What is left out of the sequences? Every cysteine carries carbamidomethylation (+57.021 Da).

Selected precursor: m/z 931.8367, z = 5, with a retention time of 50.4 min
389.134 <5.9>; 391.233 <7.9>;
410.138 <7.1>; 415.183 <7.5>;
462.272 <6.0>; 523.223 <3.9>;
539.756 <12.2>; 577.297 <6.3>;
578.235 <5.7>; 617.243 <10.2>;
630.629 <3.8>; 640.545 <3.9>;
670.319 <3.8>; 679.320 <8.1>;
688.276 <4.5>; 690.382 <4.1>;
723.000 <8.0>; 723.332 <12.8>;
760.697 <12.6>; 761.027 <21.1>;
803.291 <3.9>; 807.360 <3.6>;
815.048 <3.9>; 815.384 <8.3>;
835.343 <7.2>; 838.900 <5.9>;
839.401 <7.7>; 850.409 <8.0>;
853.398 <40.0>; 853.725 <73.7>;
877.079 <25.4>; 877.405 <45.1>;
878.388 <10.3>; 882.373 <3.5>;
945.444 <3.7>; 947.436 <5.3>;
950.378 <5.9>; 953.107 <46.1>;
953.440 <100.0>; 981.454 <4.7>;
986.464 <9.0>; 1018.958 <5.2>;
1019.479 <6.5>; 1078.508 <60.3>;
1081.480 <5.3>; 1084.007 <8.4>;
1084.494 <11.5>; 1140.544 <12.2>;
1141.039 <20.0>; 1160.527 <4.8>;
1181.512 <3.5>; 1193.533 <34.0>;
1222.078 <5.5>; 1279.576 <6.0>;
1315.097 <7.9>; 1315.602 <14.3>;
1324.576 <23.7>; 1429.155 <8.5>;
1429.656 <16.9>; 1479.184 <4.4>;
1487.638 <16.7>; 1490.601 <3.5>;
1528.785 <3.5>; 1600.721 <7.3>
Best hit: LCHKTYLNGDHVTHPDFMLYDALDVVLYMDPMCLDAFPK (prob. 99%)
PTMs: only the fixed ones
Bonds covered: 20 of 38
Neutral mass: 4654.147 Da
Order not shown by the fragments: L1-H11, V12-H14, P15-F17, L23-D24, F37-K39
Identified fragments:
389.134 <5.9> = internal-PMC; 391.233 <7.9> = y3+;
410.138 <7.1> = internal-YMD; 415.183 <7.5> = internal-DALD;
462.272 <6.0> = y4+; 523.223 <3.9> = internal-MLYD;
539.756 <12.2> = y9++; 577.297 <6.3> = y5+;
578.235 <5.7> = ?; 617.243 <10.2> = internal-PMCLD;
630.629 <3.8> = ?; 640.545 <3.9> = ?;
670.319 <3.8> = b11++; 679.320 <8.1> = b17+++;
688.276 <4.5> = internal-PMCLDA; 690.382 <4.1> = y6+;
723.000 <8.0> = b18+++; 723.332 <12.8> = b18+++ isotope;
760.697 <12.6> = b19+++; 761.027 <21.1> = b19+++ isotope;
803.291 <3.9> = ?; 807.360 <3.6> = ?;
815.048 <3.9> = b20+++; 815.384 <8.3> = b20+++ isotope;
835.343 <7.2> = ?; 838.900 <5.9> = b14++;
839.401 <7.7> = b14++ isotope; 850.409 <8.0> = y7+;
853.398 <40.0> = b21+++; 853.725 <73.7> = b21+++ isotope;
877.079 <25.4> = b22+++; 877.405 <45.1> = ?;
878.388 <10.3> = ?; 882.373 <3.5> = ?;
945.444 <3.7> = ?; 947.436 <5.3> = ?;
950.378 <5.9> = ?; 953.107 <46.1> = b24+++;
953.440 <100.0> = b24+++ isotope; 981.454 <4.7> = y8+;
986.464 <9.0> = ?; 1018.958 <5.2> = ?;
1019.479 <6.5> = ?; 1078.508 <60.3> = y9+;
1081.480 <5.3> = ?; 1084.007 <8.4> = b18++;
1084.494 <11.5> = ?; 1140.544 <12.2> = b19++;
1141.039 <20.0> = b19++ isotope; 1160.527 <4.8> = ?;
1181.512 <3.5> = ?; 1193.533 <34.0> = y10+;
1222.078 <5.5> = b20++; 1279.576 <6.0> = b21++;
1315.097 <7.9> = b22++; 1315.602 <14.3> = b22++ isotope;
1324.576 <23.7> = y11+; 1429.155 <8.5> = b24++;
1429.656 <16.9> = b24++ isotope; 1479.184 <4.4> = ?;
1487.638 <16.7> = y12+; 1490.601 <3.5> = ?;
1528.785 <3.5> = ?; 1600.721 <7.3> = y13+

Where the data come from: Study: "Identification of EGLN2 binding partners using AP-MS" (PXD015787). The analysed material came from Homo sapiens. Sample details: material: cell lysate GST pull-down; extract: GST affinity purification, tryptic peptides. Protein digestion was performed with trypsin. For these measurements the instrument was Q Exactive and fragmentation was done by HCD.